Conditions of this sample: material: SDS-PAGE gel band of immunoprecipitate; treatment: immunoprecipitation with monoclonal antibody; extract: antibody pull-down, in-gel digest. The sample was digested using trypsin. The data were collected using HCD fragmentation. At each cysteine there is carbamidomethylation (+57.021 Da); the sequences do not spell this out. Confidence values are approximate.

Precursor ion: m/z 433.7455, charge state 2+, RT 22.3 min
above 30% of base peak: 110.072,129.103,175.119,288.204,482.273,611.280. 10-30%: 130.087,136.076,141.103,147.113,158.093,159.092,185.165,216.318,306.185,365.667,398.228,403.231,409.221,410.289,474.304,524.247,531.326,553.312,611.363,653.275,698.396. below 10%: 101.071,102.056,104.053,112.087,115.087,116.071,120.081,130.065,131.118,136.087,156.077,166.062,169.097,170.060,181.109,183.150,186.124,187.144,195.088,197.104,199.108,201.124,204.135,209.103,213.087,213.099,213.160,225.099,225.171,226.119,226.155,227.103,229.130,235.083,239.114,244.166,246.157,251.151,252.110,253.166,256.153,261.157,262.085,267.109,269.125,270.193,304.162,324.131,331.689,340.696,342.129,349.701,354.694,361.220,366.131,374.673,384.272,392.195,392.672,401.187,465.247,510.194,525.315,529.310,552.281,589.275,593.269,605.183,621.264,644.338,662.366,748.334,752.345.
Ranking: {"APSHLSVR": "99%"}
Modifications: none
Formula: C37H63N13O11
Monoisotopic mass: 865.4770 Da
Precursor mass error: -0.6 ppm
Bonds covered: 6 of 7
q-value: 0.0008
Source protein: Probable N-acetyltransferase 14 (NAT14, Q8WUY8)
Neutral mass: 865.476 Da
Stretches of unproven order: S6-V7
Peaks accounted for: {"110.072": "imm H", "175.119": "y1+", "698.396": "y6+", "306.185": "y5++", "474.304": "y4+", "158.093": "y1-NH3+", "611.363": "y5+", "141.103": "a2+", "398.228": "y7++", "349.701": "y6++", "361.220": "y3+", "112.087": "imm R-NH3", "169.097": "b2+", "340.696": "y6-H2O++"}
Probable co-eluting peptide: NHEEEMKDLR (3+, m/z 434.20): b2+ 252.110, y2+ 288.204, y3+ 403.231, b4+ 510.194, y4+ 531.326, y5+ 662.366